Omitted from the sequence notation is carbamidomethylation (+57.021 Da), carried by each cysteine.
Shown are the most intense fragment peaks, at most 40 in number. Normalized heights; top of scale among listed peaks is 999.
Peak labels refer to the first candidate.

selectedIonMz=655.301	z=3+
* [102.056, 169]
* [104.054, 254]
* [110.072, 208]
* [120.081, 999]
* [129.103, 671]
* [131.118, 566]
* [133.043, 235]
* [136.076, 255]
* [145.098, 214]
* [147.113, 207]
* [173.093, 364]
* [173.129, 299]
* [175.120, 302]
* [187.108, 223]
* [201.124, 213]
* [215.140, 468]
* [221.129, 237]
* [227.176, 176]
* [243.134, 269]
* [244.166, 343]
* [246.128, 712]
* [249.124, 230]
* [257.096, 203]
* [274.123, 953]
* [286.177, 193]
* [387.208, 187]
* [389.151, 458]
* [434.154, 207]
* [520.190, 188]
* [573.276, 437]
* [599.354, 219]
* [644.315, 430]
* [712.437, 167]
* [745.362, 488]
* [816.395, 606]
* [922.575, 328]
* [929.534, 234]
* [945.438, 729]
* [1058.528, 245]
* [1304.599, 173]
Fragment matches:
  175.12 y1 +R
  573.28 y5
  644.32 y6 +A
  745.36 y7 +T
  816.40 y8 +A
  945.44 y9 +E
  1058.53 y10 +I
  1304.60 y12 +DM
  274.12 b2 +IC
  387.21 b3 +L
  246.13 a2
  145.10 internal-AT-CO
  173.09 internal-AT
  215.14 internal-IE-CO
  243.13 internal-IE
  389.15 internal-CID
  434.15 internal-CLC
  520.19 internal-CIDM
  102.06 imm. E
  104.05 imm. M
  110.07 imm. H
  133.04 imm. C(cam)
Matches:
* ICLCIDMIEATASSHSR (prob. 0.90)
Monoisotopic mass: 1962.8962 Da; Explained intensity: 59%; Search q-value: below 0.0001; Protein: ATP-dependent 6-phosphofructokinase (emp-3, Q7SI23); Position in protein: 233-249; Organism: Neurospora crassa; Neutral mass: 1962.881 Da; Stretches of unproven order: I1-C2, C4-I5, D6-M7, S13-S16

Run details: The analysed material came from Neurospora crassa. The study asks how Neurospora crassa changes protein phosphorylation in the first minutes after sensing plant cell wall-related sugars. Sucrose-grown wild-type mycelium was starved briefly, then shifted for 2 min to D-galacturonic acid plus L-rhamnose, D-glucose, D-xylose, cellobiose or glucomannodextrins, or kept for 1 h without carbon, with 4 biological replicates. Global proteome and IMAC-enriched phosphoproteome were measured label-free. Sample conditions: strain: FGSC 2489; genotype: wild type; medium: Vogel's salts, pre-grown on 2% sucrose; treatment: D-xylose; dose: 2 mM; time: 2 minute. The protein sample was treated with trypsin for digestion. What were the spectra measured on? Q Exactive.